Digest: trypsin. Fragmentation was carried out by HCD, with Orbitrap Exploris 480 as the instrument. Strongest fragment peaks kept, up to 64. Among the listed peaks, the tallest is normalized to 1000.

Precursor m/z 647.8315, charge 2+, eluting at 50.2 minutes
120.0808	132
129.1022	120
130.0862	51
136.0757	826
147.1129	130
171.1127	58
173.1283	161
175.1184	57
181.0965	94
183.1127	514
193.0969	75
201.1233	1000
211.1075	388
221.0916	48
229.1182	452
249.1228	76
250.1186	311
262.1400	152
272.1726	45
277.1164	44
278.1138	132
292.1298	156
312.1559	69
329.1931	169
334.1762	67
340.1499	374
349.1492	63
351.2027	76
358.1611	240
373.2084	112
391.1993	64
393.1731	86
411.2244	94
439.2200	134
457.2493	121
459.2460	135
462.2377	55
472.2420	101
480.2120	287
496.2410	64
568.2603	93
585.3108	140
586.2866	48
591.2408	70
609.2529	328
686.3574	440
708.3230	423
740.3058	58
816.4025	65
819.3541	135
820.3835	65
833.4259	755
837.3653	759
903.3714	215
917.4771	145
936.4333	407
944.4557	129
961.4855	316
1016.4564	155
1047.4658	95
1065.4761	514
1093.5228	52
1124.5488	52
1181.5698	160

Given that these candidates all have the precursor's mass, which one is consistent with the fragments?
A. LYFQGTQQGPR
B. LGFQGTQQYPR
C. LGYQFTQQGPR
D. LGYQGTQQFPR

The answer is C. Ion types: b and y; matched: 7 for A, 5 for B, 13 for C and 9 for D.

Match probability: 99%
Peaks accounted for: 120.08 (imm. F), 136.08 (imm. Y), 171.11 (b2), 175.12 (y1), 272.17 (y2), 329.19 (y3), 334.18 (b3), 349.15 (internal-GYQ), 457.25 (y4), 462.24 (b4), 472.24 (y8-H2O++), 585.31 (y5), 686.36 (y6), 816.40 (y7-NH3), 833.43 (y7), 944.46 (y8-NH3), 961.49 (y8), 1124.55 (y9), 1181.57 (y10)
Probable second peptide in the scan: EVEVEVESMDK, 2+, precursor 647.30. Ions: 147.11 (y1), 229.12 (b2), 262.14 (y2), 358.16 (b3), 480.21 (y4), 609.25 (y5), 708.32 (y6), 837.37 (y7), 936.43 (y8), 1065.48 (y9)